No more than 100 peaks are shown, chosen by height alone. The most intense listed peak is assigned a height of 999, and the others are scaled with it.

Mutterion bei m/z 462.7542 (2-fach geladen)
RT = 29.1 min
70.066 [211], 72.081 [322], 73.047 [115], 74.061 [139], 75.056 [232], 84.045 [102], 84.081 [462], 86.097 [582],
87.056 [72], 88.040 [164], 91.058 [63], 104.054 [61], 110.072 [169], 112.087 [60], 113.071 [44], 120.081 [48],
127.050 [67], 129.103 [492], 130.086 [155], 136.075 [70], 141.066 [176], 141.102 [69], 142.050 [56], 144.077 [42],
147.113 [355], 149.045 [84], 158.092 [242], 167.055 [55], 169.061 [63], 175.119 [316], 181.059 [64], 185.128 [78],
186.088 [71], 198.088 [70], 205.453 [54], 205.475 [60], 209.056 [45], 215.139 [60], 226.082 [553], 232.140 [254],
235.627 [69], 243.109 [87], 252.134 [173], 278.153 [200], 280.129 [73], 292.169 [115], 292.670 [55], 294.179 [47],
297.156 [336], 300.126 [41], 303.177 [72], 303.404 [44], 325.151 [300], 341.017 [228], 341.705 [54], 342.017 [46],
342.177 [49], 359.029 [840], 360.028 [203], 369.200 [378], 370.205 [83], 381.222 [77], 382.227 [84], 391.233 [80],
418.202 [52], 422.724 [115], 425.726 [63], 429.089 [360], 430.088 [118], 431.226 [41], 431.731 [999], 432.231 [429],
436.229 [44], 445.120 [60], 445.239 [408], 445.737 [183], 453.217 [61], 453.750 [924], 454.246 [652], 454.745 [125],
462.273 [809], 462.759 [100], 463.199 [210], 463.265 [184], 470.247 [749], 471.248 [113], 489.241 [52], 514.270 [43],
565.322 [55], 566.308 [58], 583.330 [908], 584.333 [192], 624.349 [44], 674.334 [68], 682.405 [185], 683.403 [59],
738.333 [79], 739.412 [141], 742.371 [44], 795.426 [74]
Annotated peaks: 72.081 is imm V, 74.061 is imm T, 84.045 is imm Q-NH3, 86.097 is imm L/I, 110.072 is imm H, 112.087 is imm R-NH3, 158.092 is a1+, 175.119 is y1+, 186.088 is b1+, 215.139 is LT internal, 226.082 is b2-NH3+, 232.140 is y2+, 235.627 is y4++, 243.109 is b2+, 292.169 is y5++, 292.670 is y5++ isotope, 325.151 is b3-NH3+, 341.705 is y6++, 342.177 is b3+, 369.200 is y3+, 370.205 is y3+ isotope, 453.217 is y4-NH3+, 453.750 is precursor-H2O++, 470.247 is y4+, 471.248 is y4+ isotope, 565.322 is y5-H2O+, 566.308 is y5-NH3+, 583.330 is y5+, 584.333 is y5+ isotope, 682.405 is y6+, 683.403 is y6+ isotope
First choice: (cam)-QGVLTHGR [85%]; other [15%]
Modified residues: carbamidomethylation on the N-terminus
Explained intensity: 39%
Backbone bonds with an ion: 7 of 7
Protein match: Small ribosomal subunit protein eS6 (RPS6, P62753)
Position in protein: 65-72

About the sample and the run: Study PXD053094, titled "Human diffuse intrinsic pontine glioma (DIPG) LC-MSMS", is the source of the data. Sample species: Homo sapiens. Sample details: material: anti-Flag immunoprecipitate from whole-cell lysate; extract: Flag affinity pull-down, SDS-PAGE gel bands. The digest was prepared with trypsin. The instrument in this experiment was Q Exactive HF; ions were fragmented by HCD.